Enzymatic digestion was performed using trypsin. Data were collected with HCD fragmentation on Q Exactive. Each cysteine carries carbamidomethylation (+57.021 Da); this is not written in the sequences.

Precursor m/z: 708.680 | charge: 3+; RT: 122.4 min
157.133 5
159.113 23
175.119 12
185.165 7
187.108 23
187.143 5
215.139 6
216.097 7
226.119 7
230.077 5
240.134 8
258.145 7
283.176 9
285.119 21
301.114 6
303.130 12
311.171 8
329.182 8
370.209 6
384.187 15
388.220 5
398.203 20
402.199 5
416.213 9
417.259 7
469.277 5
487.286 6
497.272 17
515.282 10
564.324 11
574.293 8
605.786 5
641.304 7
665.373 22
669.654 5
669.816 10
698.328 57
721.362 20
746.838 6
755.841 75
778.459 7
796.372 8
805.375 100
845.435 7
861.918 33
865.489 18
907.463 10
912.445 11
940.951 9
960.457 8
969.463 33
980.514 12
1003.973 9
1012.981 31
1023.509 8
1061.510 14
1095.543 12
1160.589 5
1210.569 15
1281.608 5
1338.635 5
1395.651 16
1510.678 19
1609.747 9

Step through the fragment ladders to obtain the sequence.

The precursor m/z of 708.680 at charge 3+ translates to a neutral mass of 2123.018 Da.

Here is the y series, read from the C-terminus and starting from water plus a proton (19.018):
y1 175.119: +156.101 = R
y3 417.259: +242.140 = tentatively E + L/I, or K + N, order unknown
y4 564.324: +147.065 = F
y5 665.373: +101.049 = T
y6 778.459: +113.086 = L/I
y7 865.489: +87.030 = S
y8 980.514: +115.025 = D
y9 1095.543: +115.029 = D
y10 1210.569: +115.026 = D
y11 1281.608: +71.039 = A
y12 1338.635: +57.027 = G
y13 1395.651: +57.016 = G
y14 1510.678: +115.027 = D
y15 1609.747: +99.069 = V
Taking the last y ion from MH+ leaves 514.28 = a gap that this step does not resolve

Reading from the N-terminal end, the b series starts at a proton (1.007):
b2 187.108: +186.101 = tentatively S + V, order unknown
b(n) 402.199: +215.091 = tentatively N + T, or Q + S, order unknown
b(n) 515.282: +113.083 = L/I

The steps fix (186.101 Da)(215.091 Da)LVDGGADDDSLTF(242.140 Da)R, where a mass stands for residues that they leave open. Read L as L or I.

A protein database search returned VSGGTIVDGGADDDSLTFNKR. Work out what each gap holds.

186.101 = VS (calculated 186.100)
215.091 = GGT (calculated 215.091)
242.140 = NK (calculated 242.138)
Its calculated mass is 2123.013 Da, and the precursor gives 2123.018.

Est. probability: 99%
Assigned peaks: {"159.11": "a2+", "175.12": "y1+", "187.11": "b2+", "187.14": "int TI-CO", "215.14": "int TI", "216.10": "int GGT", "226.12": "b3-H2O+", "230.08": "int DGG", "301.11": "int DGGA", "303.13": "int SGGT", "329.18": "int GGTI", "384.19": "b5-H2O+", "402.20": "b5+", "417.26": "y3+", "487.29": "a6+", "497.27": "b6-H2O+", "515.28": "b6+", "564.32": "y4+", "605.79": "y10++", "641.30": "y11++", "665.37": "y5+", "669.82": "y12++", "698.33": "y13++", "746.84": "y14-H2O++", "755.84": "y14++", "778.46": "y6+", "796.37": "y15-H2O++", "805.38": "y15++", "861.92": "y16++", "865.49": "y7+", "912.45": "y17++", "940.95": "y18++", "960.46": "y19-H2O++", "969.46": "y19++", "980.51": "y8+", "1003.97": "y20-H2O++", "1012.98": "y20++", "1095.54": "y9+", "1210.57": "y10+", "1281.61": "y11+", "1338.64": "y12+", "1395.65": "y13+", "1510.68": "y14+", "1609.75": "y15+"}